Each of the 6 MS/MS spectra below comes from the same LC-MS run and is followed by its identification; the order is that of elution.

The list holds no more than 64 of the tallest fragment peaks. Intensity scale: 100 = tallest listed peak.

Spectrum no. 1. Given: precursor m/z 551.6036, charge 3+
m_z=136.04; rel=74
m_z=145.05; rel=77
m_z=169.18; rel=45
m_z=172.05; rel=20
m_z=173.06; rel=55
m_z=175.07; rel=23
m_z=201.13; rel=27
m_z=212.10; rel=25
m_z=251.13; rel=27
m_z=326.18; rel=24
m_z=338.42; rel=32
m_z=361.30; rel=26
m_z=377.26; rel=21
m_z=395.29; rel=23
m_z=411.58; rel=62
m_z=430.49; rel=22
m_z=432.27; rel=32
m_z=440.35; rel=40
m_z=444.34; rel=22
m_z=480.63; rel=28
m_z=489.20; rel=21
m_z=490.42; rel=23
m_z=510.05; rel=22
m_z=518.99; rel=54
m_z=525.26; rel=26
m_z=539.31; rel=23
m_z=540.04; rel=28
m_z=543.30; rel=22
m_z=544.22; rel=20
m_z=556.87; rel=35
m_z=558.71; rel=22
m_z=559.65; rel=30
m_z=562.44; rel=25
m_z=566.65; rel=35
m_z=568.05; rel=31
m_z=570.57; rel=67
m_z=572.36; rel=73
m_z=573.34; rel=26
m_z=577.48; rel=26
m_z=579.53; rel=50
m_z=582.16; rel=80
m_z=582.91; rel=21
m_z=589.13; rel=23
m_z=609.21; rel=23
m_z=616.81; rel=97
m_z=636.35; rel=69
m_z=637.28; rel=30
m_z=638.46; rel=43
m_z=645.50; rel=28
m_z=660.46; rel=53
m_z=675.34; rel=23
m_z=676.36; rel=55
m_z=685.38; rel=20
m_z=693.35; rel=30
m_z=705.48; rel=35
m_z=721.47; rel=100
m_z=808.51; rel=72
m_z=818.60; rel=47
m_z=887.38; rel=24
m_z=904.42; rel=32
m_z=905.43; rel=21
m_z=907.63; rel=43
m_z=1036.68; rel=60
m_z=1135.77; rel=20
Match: QQHIADPNLGM(ox)WAR
Posterior probability: 0.99
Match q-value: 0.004
Annotation:
m_z=136.04; rel=74; assignment=unassigned
m_z=145.05; rel=77; assignment=unassigned
m_z=169.18; rel=45; assignment=unassigned
m_z=172.05; rel=20; assignment=unassigned
m_z=173.06; rel=55; assignment=unassigned
m_z=175.07; rel=23; assignment=y1
m_z=201.13; rel=27; assignment=unassigned
m_z=212.10; rel=25; assignment=unassigned
m_z=251.13; rel=27; assignment=unassigned
m_z=326.18; rel=24; assignment=unassigned
m_z=338.42; rel=32; assignment=unassigned
m_z=361.30; rel=26; assignment=unassigned
m_z=377.26; rel=21; assignment=b3-NH3
m_z=395.29; rel=23; assignment=unassigned
m_z=411.58; rel=62; assignment=unassigned
m_z=430.49; rel=22; assignment=unassigned
m_z=432.27; rel=32; assignment=y3
m_z=440.35; rel=40; assignment=unassigned
m_z=444.34; rel=22; assignment=unassigned
m_z=480.63; rel=28; assignment=y8²⁺
m_z=489.20; rel=21; assignment=b4-H2O
m_z=490.42; rel=23; assignment=unassigned
m_z=510.05; rel=22; assignment=unassigned
m_z=518.99; rel=54; assignment=unassigned
m_z=525.26; rel=26; assignment=unassigned
m_z=539.31; rel=23; assignment=unassigned
m_z=540.04; rel=28; assignment=unassigned
m_z=543.30; rel=22; assignment=unassigned
m_z=544.22; rel=20; assignment=unassigned
m_z=556.87; rel=35; assignment=unassigned
m_z=558.71; rel=22; assignment=unassigned
m_z=559.65; rel=30; assignment=unassigned
m_z=562.44; rel=25; assignment=unassigned
m_z=566.65; rel=35; assignment=unassigned
m_z=568.05; rel=31; assignment=unassigned
m_z=570.57; rel=67; assignment=unassigned
m_z=572.36; rel=73; assignment=unassigned
m_z=573.34; rel=26; assignment=unassigned
m_z=577.48; rel=26; assignment=unassigned
m_z=579.53; rel=50; assignment=y4
m_z=582.16; rel=80; assignment=unassigned
m_z=582.91; rel=21; assignment=unassigned
m_z=589.13; rel=23; assignment=unassigned
m_z=609.21; rel=23; assignment=unassigned
m_z=616.81; rel=97; assignment=unassigned
m_z=636.35; rel=69; assignment=y5
m_z=637.28; rel=30; assignment=y5+i
m_z=638.46; rel=43; assignment=unassigned
m_z=645.50; rel=28; assignment=unassigned
m_z=660.46; rel=53; assignment=unassigned
m_z=675.34; rel=23; assignment=b6-H2O
m_z=676.36; rel=55; assignment=unassigned
m_z=685.38; rel=20; assignment=unassigned
m_z=693.35; rel=30; assignment=b6
m_z=705.48; rel=35; assignment=unassigned
m_z=721.47; rel=100; assignment=unassigned
m_z=808.51; rel=72; assignment=unassigned
m_z=818.60; rel=47; assignment=unassigned
m_z=887.38; rel=24; assignment=unassigned
m_z=904.42; rel=32; assignment=b8
m_z=905.43; rel=21; assignment=b8+i
m_z=907.63; rel=43; assignment=unassigned
m_z=1036.68; rel=60; assignment=unassigned
m_z=1135.77; rel=20; assignment=unassigned

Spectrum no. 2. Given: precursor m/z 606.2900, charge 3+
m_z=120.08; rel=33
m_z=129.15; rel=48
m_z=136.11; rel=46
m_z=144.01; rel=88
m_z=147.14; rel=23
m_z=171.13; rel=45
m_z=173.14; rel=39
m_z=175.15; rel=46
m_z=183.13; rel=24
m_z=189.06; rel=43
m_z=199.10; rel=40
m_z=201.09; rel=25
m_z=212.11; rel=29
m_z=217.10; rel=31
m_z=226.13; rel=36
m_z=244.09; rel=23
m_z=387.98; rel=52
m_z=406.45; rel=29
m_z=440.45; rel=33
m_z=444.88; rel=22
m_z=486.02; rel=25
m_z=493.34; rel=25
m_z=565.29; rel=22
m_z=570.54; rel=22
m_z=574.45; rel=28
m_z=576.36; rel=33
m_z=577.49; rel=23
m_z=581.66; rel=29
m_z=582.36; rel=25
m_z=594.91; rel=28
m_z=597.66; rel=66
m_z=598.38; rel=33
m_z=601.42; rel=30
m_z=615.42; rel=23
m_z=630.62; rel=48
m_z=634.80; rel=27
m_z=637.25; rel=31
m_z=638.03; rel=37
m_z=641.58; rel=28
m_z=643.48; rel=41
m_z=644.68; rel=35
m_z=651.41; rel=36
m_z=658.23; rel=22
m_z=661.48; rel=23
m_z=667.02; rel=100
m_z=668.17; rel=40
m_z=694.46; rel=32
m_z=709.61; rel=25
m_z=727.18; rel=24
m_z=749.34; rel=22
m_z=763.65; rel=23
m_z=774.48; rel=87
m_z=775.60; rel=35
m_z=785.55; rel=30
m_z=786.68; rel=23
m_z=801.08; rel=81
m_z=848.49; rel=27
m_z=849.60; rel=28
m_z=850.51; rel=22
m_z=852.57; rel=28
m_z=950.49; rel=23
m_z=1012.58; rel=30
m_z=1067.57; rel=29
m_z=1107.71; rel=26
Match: DTGPNPQGYLPTHYEK
Posterior probability: 0.90
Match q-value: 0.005
Annotation:
m_z=120.08; rel=33; assignment=unassigned
m_z=129.15; rel=48; assignment=y1-H2O
m_z=136.11; rel=46; assignment=Imm-Y
m_z=144.01; rel=88; assignment=unassigned
m_z=147.14; rel=23; assignment=y1
m_z=171.13; rel=45; assignment=unassigned
m_z=173.14; rel=39; assignment=unassigned
m_z=175.15; rel=46; assignment=unassigned
m_z=183.13; rel=24; assignment=unassigned
m_z=189.06; rel=43; assignment=a2
m_z=199.10; rel=40; assignment=b2-H2O
m_z=201.09; rel=25; assignment=unassigned
m_z=212.11; rel=29; assignment=unassigned
m_z=217.10; rel=31; assignment=b2
m_z=226.13; rel=36; assignment=unassigned
m_z=244.09; rel=23; assignment=unassigned
m_z=387.98; rel=52; assignment=unassigned
m_z=406.45; rel=29; assignment=unassigned
m_z=440.45; rel=33; assignment=unassigned
m_z=444.88; rel=22; assignment=unassigned
m_z=486.02; rel=25; assignment=unassigned
m_z=493.34; rel=25; assignment=unassigned
m_z=565.29; rel=22; assignment=b6-NH3
m_z=570.54; rel=22; assignment=unassigned
m_z=574.45; rel=28; assignment=unassigned
m_z=576.36; rel=33; assignment=y4
m_z=577.49; rel=23; assignment=unassigned
m_z=581.66; rel=29; assignment=unassigned
m_z=582.36; rel=25; assignment=b6
m_z=594.91; rel=28; assignment=unassigned
m_z=597.66; rel=66; assignment=unassigned
m_z=598.38; rel=33; assignment=unassigned
m_z=601.42; rel=30; assignment=unassigned
m_z=615.42; rel=23; assignment=unassigned
m_z=630.62; rel=48; assignment=unassigned
m_z=634.80; rel=27; assignment=unassigned
m_z=637.25; rel=31; assignment=unassigned
m_z=638.03; rel=37; assignment=unassigned
m_z=641.58; rel=28; assignment=unassigned
m_z=643.48; rel=41; assignment=unassigned
m_z=644.68; rel=35; assignment=unassigned
m_z=651.41; rel=36; assignment=unassigned
m_z=658.23; rel=22; assignment=unassigned
m_z=661.48; rel=23; assignment=unassigned
m_z=667.02; rel=100; assignment=y11²⁺
m_z=668.17; rel=40; assignment=unassigned
m_z=694.46; rel=32; assignment=unassigned
m_z=709.61; rel=25; assignment=unassigned
m_z=727.18; rel=24; assignment=unassigned
m_z=749.34; rel=22; assignment=b8-H2O
m_z=763.65; rel=23; assignment=unassigned
m_z=774.48; rel=87; assignment=y6
m_z=775.60; rel=35; assignment=y6+i
m_z=785.55; rel=30; assignment=unassigned
m_z=786.68; rel=23; assignment=unassigned
m_z=801.08; rel=81; assignment=y14²⁺
m_z=848.49; rel=27; assignment=unassigned
m_z=849.60; rel=28; assignment=unassigned
m_z=850.51; rel=22; assignment=unassigned
m_z=852.57; rel=28; assignment=unassigned
m_z=950.49; rel=23; assignment=unassigned
m_z=1012.58; rel=30; assignment=unassigned
m_z=1067.57; rel=29; assignment=unassigned
m_z=1107.71; rel=26; assignment=y9

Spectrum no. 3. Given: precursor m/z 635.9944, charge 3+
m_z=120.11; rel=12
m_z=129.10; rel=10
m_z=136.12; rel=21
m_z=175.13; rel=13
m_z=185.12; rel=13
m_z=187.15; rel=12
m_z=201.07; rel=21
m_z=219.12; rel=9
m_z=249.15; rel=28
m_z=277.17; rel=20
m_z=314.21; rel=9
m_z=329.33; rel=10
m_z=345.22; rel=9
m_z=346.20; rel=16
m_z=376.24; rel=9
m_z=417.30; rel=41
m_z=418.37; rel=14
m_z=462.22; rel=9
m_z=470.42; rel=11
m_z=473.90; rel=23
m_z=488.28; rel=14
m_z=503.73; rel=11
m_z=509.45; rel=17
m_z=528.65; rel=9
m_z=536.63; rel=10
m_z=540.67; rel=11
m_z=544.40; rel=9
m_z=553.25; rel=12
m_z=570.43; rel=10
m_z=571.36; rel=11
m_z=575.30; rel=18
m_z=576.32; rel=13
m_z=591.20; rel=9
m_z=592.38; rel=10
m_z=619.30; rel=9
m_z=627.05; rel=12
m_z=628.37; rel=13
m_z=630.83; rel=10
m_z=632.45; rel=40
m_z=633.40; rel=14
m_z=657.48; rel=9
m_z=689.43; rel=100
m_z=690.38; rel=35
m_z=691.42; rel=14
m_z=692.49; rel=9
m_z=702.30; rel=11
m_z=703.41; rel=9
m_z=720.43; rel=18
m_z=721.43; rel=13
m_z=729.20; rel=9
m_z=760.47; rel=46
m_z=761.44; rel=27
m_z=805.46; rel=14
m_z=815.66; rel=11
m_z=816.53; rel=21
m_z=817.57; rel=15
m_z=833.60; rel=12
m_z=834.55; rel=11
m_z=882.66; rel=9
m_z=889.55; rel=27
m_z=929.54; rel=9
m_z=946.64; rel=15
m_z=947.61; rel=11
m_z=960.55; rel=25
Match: YIVENTLIAEAGGSAAGNR
Posterior probability: 0.99
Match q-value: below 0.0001
Annotation:
m_z=120.11; rel=12; assignment=unassigned
m_z=129.10; rel=10; assignment=unassigned
m_z=136.12; rel=21; assignment=Imm-Y
m_z=175.13; rel=13; assignment=y1
m_z=185.12; rel=13; assignment=unassigned
m_z=187.15; rel=12; assignment=unassigned
m_z=201.07; rel=21; assignment=unassigned
m_z=219.12; rel=9; assignment=unassigned
m_z=249.15; rel=28; assignment=unassigned
m_z=277.17; rel=20; assignment=b2
m_z=314.21; rel=9; assignment=unassigned
m_z=329.33; rel=10; assignment=unassigned
m_z=345.22; rel=9; assignment=y8²⁺
m_z=346.20; rel=16; assignment=y3
m_z=376.24; rel=9; assignment=b3
m_z=417.30; rel=41; assignment=y4
m_z=418.37; rel=14; assignment=y4+i
m_z=462.22; rel=9; assignment=unassigned
m_z=470.42; rel=11; assignment=unassigned
m_z=473.90; rel=23; assignment=unassigned
m_z=488.28; rel=14; assignment=y5
m_z=503.73; rel=11; assignment=unassigned
m_z=509.45; rel=17; assignment=b9²⁺
m_z=528.65; rel=9; assignment=unassigned
m_z=536.63; rel=10; assignment=unassigned
m_z=540.67; rel=11; assignment=unassigned
m_z=544.40; rel=9; assignment=unassigned
m_z=553.25; rel=12; assignment=unassigned
m_z=570.43; rel=10; assignment=unassigned
m_z=571.36; rel=11; assignment=unassigned
m_z=575.30; rel=18; assignment=y6
m_z=576.32; rel=13; assignment=unassigned
m_z=591.20; rel=9; assignment=unassigned
m_z=592.38; rel=10; assignment=unassigned
m_z=619.30; rel=9; assignment=b5
m_z=627.05; rel=12; assignment=unassigned
m_z=628.37; rel=13; assignment=unassigned
m_z=630.83; rel=10; assignment=unassigned
m_z=632.45; rel=40; assignment=y7
m_z=633.40; rel=14; assignment=y7+i
m_z=657.48; rel=9; assignment=unassigned
m_z=689.43; rel=100; assignment=y8
m_z=690.38; rel=35; assignment=y8+i
m_z=691.42; rel=14; assignment=unassigned
m_z=692.49; rel=9; assignment=unassigned
m_z=702.30; rel=11; assignment=unassigned
m_z=703.41; rel=9; assignment=unassigned
m_z=720.43; rel=18; assignment=b6
m_z=721.43; rel=13; assignment=unassigned
m_z=729.20; rel=9; assignment=unassigned
m_z=760.47; rel=46; assignment=y9
m_z=761.44; rel=27; assignment=y9+i
m_z=805.46; rel=14; assignment=unassigned
m_z=815.66; rel=11; assignment=y17²⁺
m_z=816.53; rel=21; assignment=b7-NH3
m_z=817.57; rel=15; assignment=unassigned
m_z=833.60; rel=12; assignment=b7
m_z=834.55; rel=11; assignment=unassigned
m_z=882.66; rel=9; assignment=unassigned
m_z=889.55; rel=27; assignment=y10
m_z=929.54; rel=9; assignment=b8-NH3
m_z=946.64; rel=15; assignment=b8
m_z=947.61; rel=11; assignment=b8+i
m_z=960.55; rel=25; assignment=y11

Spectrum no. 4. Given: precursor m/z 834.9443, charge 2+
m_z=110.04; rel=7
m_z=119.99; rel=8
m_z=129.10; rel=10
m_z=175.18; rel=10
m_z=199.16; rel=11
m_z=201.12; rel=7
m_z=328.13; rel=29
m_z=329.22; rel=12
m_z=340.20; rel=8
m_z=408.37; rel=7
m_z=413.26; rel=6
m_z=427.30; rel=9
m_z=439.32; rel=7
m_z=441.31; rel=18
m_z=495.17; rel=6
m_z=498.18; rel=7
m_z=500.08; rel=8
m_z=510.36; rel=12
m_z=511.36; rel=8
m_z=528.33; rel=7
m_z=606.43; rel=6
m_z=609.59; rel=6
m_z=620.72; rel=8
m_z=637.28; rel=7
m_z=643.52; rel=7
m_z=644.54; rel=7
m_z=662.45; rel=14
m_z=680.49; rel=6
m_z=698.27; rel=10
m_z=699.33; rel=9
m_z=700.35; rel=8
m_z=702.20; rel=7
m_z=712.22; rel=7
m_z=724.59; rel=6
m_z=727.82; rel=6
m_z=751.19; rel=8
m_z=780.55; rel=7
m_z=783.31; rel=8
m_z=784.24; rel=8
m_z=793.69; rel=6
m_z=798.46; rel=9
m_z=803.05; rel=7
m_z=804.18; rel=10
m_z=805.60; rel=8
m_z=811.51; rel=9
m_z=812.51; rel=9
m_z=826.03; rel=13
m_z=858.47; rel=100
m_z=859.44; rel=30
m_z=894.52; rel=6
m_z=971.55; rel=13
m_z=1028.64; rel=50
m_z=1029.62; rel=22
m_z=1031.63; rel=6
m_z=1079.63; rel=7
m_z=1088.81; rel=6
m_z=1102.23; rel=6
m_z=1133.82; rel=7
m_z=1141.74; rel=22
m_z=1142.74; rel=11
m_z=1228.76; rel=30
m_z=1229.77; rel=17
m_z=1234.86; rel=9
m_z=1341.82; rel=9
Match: TPELSLGIPVSEEAAR
Posterior probability: 0.99
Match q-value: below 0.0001
Annotation:
m_z=110.04; rel=7; assignment=unassigned
m_z=119.99; rel=8; assignment=unassigned
m_z=129.10; rel=10; assignment=unassigned
m_z=175.18; rel=10; assignment=y1
m_z=199.16; rel=11; assignment=b2
m_z=201.12; rel=7; assignment=unassigned
m_z=328.13; rel=29; assignment=b3
m_z=329.22; rel=12; assignment=unassigned
m_z=340.20; rel=8; assignment=unassigned
m_z=408.37; rel=7; assignment=unassigned
m_z=413.26; rel=6; assignment=a4
m_z=427.30; rel=9; assignment=unassigned
m_z=439.32; rel=7; assignment=unassigned
m_z=441.31; rel=18; assignment=b4
m_z=495.17; rel=6; assignment=unassigned
m_z=498.18; rel=7; assignment=unassigned
m_z=500.08; rel=8; assignment=unassigned
m_z=510.36; rel=12; assignment=b5-H2O
m_z=511.36; rel=8; assignment=unassigned
m_z=528.33; rel=7; assignment=b5
m_z=606.43; rel=6; assignment=unassigned
m_z=609.59; rel=6; assignment=unassigned
m_z=620.72; rel=8; assignment=unassigned
m_z=637.28; rel=7; assignment=unassigned
m_z=643.52; rel=7; assignment=unassigned
m_z=644.54; rel=7; assignment=unassigned
m_z=662.45; rel=14; assignment=y6
m_z=680.49; rel=6; assignment=b7-H2O
m_z=698.27; rel=10; assignment=unassigned
m_z=699.33; rel=9; assignment=unassigned
m_z=700.35; rel=8; assignment=unassigned
m_z=702.20; rel=7; assignment=unassigned
m_z=712.22; rel=7; assignment=unassigned
m_z=724.59; rel=6; assignment=unassigned
m_z=727.82; rel=6; assignment=unassigned
m_z=751.19; rel=8; assignment=unassigned
m_z=780.55; rel=7; assignment=unassigned
m_z=783.31; rel=8; assignment=unassigned
m_z=784.24; rel=8; assignment=unassigned
m_z=793.69; rel=6; assignment=unassigned
m_z=798.46; rel=9; assignment=unassigned
m_z=803.05; rel=7; assignment=unassigned
m_z=804.18; rel=10; assignment=unassigned
m_z=805.60; rel=8; assignment=unassigned
m_z=811.51; rel=9; assignment=b8
m_z=812.51; rel=9; assignment=unassigned
m_z=826.03; rel=13; assignment=precursor-H2O²⁺
m_z=858.47; rel=100; assignment=y8
m_z=859.44; rel=30; assignment=y8+i
m_z=894.52; rel=6; assignment=unassigned
m_z=971.55; rel=13; assignment=y9
m_z=1028.64; rel=50; assignment=y10
m_z=1029.62; rel=22; assignment=y10+i
m_z=1031.63; rel=6; assignment=unassigned
m_z=1079.63; rel=7; assignment=unassigned
m_z=1088.81; rel=6; assignment=unassigned
m_z=1102.23; rel=6; assignment=unassigned
m_z=1133.82; rel=7; assignment=unassigned
m_z=1141.74; rel=22; assignment=y11
m_z=1142.74; rel=11; assignment=y11+i
m_z=1228.76; rel=30; assignment=y12
m_z=1229.77; rel=17; assignment=y12+i
m_z=1234.86; rel=9; assignment=unassigned
m_z=1341.82; rel=9; assignment=y13

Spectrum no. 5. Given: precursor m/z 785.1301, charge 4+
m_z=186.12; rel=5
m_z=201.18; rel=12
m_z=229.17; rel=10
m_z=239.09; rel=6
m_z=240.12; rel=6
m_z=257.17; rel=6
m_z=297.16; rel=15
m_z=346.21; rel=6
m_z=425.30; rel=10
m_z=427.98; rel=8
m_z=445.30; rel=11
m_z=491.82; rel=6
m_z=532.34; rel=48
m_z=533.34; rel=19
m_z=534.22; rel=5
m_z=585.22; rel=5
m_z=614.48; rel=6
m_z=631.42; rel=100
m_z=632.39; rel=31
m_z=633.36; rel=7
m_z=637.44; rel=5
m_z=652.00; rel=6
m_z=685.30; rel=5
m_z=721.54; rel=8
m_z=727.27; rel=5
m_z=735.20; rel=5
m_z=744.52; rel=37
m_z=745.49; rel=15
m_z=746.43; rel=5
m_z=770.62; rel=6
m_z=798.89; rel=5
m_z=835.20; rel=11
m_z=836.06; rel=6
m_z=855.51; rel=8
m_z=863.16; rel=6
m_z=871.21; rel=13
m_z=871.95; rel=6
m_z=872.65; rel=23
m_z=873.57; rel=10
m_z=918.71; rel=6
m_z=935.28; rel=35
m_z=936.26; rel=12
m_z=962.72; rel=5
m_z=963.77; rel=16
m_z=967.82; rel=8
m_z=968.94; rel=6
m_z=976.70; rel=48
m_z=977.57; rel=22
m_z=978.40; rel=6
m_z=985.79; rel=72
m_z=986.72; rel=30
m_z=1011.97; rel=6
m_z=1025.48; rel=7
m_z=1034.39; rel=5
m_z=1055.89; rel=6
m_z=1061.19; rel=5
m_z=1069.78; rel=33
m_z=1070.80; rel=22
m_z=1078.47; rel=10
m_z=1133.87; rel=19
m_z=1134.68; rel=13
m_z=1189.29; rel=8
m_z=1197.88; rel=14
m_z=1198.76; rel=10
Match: DLTTAETFHWEHAEAETPAQQIVSVNGR
Posterior probability: 0.99
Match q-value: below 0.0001
Annotation:
m_z=186.12; rel=5; assignment=unassigned
m_z=201.18; rel=12; assignment=a2
m_z=229.17; rel=10; assignment=b2
m_z=239.09; rel=6; assignment=unassigned
m_z=240.12; rel=6; assignment=unassigned
m_z=257.17; rel=6; assignment=unassigned
m_z=297.16; rel=15; assignment=unassigned
m_z=346.21; rel=6; assignment=y3
m_z=425.30; rel=10; assignment=unassigned
m_z=427.98; rel=8; assignment=unassigned
m_z=445.30; rel=11; assignment=y4
m_z=491.82; rel=6; assignment=unassigned
m_z=532.34; rel=48; assignment=y5
m_z=533.34; rel=19; assignment=y5+i
m_z=534.22; rel=5; assignment=unassigned
m_z=585.22; rel=5; assignment=unassigned
m_z=614.48; rel=6; assignment=unassigned
m_z=631.42; rel=100; assignment=y6
m_z=632.39; rel=31; assignment=y6+i
m_z=633.36; rel=7; assignment=unassigned
m_z=637.44; rel=5; assignment=unassigned
m_z=652.00; rel=6; assignment=unassigned
m_z=685.30; rel=5; assignment=unassigned
m_z=721.54; rel=8; assignment=unassigned
m_z=727.27; rel=5; assignment=unassigned
m_z=735.20; rel=5; assignment=unassigned
m_z=744.52; rel=37; assignment=y7
m_z=745.49; rel=15; assignment=y7+i
m_z=746.43; rel=5; assignment=unassigned
m_z=770.62; rel=6; assignment=unassigned
m_z=798.89; rel=5; assignment=unassigned
m_z=835.20; rel=11; assignment=b14²⁺
m_z=836.06; rel=6; assignment=unassigned
m_z=855.51; rel=8; assignment=y8-NH3
m_z=863.16; rel=6; assignment=unassigned
m_z=871.21; rel=13; assignment=unassigned
m_z=871.95; rel=6; assignment=unassigned
m_z=872.65; rel=23; assignment=y8
m_z=873.57; rel=10; assignment=y8+i
m_z=918.71; rel=6; assignment=unassigned
m_z=935.28; rel=35; assignment=b16²⁺
m_z=936.26; rel=12; assignment=unassigned
m_z=962.72; rel=5; assignment=unassigned
m_z=963.77; rel=16; assignment=unassigned
m_z=967.82; rel=8; assignment=unassigned
m_z=968.94; rel=6; assignment=unassigned
m_z=976.70; rel=48; assignment=b17-H2O²⁺
m_z=977.57; rel=22; assignment=unassigned
m_z=978.40; rel=6; assignment=unassigned
m_z=985.79; rel=72; assignment=b17²⁺
m_z=986.72; rel=30; assignment=unassigned
m_z=1011.97; rel=6; assignment=unassigned
m_z=1025.48; rel=7; assignment=unassigned
m_z=1034.39; rel=5; assignment=unassigned
m_z=1055.89; rel=6; assignment=unassigned
m_z=1061.19; rel=5; assignment=unassigned
m_z=1069.78; rel=33; assignment=b19²⁺
m_z=1070.80; rel=22; assignment=unassigned
m_z=1078.47; rel=10; assignment=unassigned
m_z=1133.87; rel=19; assignment=b20²⁺
m_z=1134.68; rel=13; assignment=unassigned
m_z=1189.29; rel=8; assignment=unassigned
m_z=1197.88; rel=14; assignment=b21²⁺
m_z=1198.76; rel=10; assignment=unassigned

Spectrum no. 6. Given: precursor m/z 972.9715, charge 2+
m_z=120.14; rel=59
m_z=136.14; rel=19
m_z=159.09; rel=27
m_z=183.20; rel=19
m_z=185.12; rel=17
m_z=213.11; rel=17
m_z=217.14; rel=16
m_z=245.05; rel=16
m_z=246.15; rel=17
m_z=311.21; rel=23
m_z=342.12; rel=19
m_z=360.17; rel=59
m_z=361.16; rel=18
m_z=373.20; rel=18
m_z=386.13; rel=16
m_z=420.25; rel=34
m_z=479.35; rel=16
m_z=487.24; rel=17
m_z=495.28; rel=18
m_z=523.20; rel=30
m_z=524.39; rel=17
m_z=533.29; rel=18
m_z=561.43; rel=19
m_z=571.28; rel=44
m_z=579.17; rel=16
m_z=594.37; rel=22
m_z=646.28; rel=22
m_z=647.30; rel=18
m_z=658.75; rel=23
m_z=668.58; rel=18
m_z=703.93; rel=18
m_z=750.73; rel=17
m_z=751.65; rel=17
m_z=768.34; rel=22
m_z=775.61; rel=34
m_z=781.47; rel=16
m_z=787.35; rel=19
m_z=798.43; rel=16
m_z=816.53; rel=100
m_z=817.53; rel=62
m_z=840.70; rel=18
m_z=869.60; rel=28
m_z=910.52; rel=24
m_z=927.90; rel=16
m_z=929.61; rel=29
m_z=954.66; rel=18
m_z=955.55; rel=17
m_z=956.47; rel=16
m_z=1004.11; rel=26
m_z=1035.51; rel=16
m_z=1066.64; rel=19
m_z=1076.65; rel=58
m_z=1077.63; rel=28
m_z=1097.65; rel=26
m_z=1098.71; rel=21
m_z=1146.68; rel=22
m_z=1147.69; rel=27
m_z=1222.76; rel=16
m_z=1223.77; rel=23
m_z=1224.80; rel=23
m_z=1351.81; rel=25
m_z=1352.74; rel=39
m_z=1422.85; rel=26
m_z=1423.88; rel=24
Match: DPFYAGAFFIPASEADVK
Posterior probability: 0.99
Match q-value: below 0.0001
Annotation:
m_z=120.14; rel=59; assignment=Imm-F
m_z=136.14; rel=19; assignment=Imm-Y
m_z=159.09; rel=27; assignment=unassigned
m_z=183.20; rel=19; assignment=unassigned
m_z=185.12; rel=17; assignment=a2
m_z=213.11; rel=17; assignment=b2
m_z=217.14; rel=16; assignment=unassigned
m_z=245.05; rel=16; assignment=unassigned
m_z=246.15; rel=17; assignment=y2
m_z=311.21; rel=23; assignment=unassigned
m_z=342.12; rel=19; assignment=unassigned
m_z=360.17; rel=59; assignment=b3
m_z=361.16; rel=18; assignment=b3+i
m_z=373.20; rel=18; assignment=unassigned
m_z=386.13; rel=16; assignment=unassigned
m_z=420.25; rel=34; assignment=unassigned
m_z=479.35; rel=16; assignment=unassigned
m_z=487.24; rel=17; assignment=unassigned
m_z=495.28; rel=18; assignment=a4
m_z=523.20; rel=30; assignment=b4
m_z=524.39; rel=17; assignment=unassigned
m_z=533.29; rel=18; assignment=unassigned
m_z=561.43; rel=19; assignment=y5
m_z=571.28; rel=44; assignment=unassigned
m_z=579.17; rel=16; assignment=unassigned
m_z=594.37; rel=22; assignment=b5
m_z=646.28; rel=22; assignment=unassigned
m_z=647.30; rel=18; assignment=unassigned
m_z=658.75; rel=23; assignment=unassigned
m_z=668.58; rel=18; assignment=unassigned
m_z=703.93; rel=18; assignment=unassigned
m_z=750.73; rel=17; assignment=unassigned
m_z=751.65; rel=17; assignment=unassigned
m_z=768.34; rel=22; assignment=unassigned
m_z=775.61; rel=34; assignment=unassigned
m_z=781.47; rel=16; assignment=unassigned
m_z=787.35; rel=19; assignment=unassigned
m_z=798.43; rel=16; assignment=unassigned
m_z=816.53; rel=100; assignment=y8
m_z=817.53; rel=62; assignment=y8+i
m_z=840.70; rel=18; assignment=unassigned
m_z=869.60; rel=28; assignment=b8
m_z=910.52; rel=24; assignment=unassigned
m_z=927.90; rel=16; assignment=unassigned
m_z=929.61; rel=29; assignment=y9
m_z=954.66; rel=18; assignment=unassigned
m_z=955.55; rel=17; assignment=unassigned
m_z=956.47; rel=16; assignment=unassigned
m_z=1004.11; rel=26; assignment=unassigned
m_z=1035.51; rel=16; assignment=unassigned
m_z=1066.64; rel=19; assignment=unassigned
m_z=1076.65; rel=58; assignment=y10
m_z=1077.63; rel=28; assignment=y10+i
m_z=1097.65; rel=26; assignment=unassigned
m_z=1098.71; rel=21; assignment=unassigned
m_z=1146.68; rel=22; assignment=unassigned
m_z=1147.69; rel=27; assignment=unassigned
m_z=1222.76; rel=16; assignment=unassigned
m_z=1223.77; rel=23; assignment=y11
m_z=1224.80; rel=23; assignment=unassigned
m_z=1351.81; rel=25; assignment=y13
m_z=1352.74; rel=39; assignment=unassigned
m_z=1422.85; rel=26; assignment=y14
m_z=1423.88; rel=24; assignment=y14+i

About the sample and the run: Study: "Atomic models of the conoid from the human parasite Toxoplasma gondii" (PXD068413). Source species: Toxoplasma gondii. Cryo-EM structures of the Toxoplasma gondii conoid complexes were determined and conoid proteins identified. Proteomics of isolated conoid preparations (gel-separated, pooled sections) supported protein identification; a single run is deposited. Cleaved with trypsin. The instrument was Orbitrap Eclipse. Fragments were measured at unit resolution, so match them within 0.5 m/z.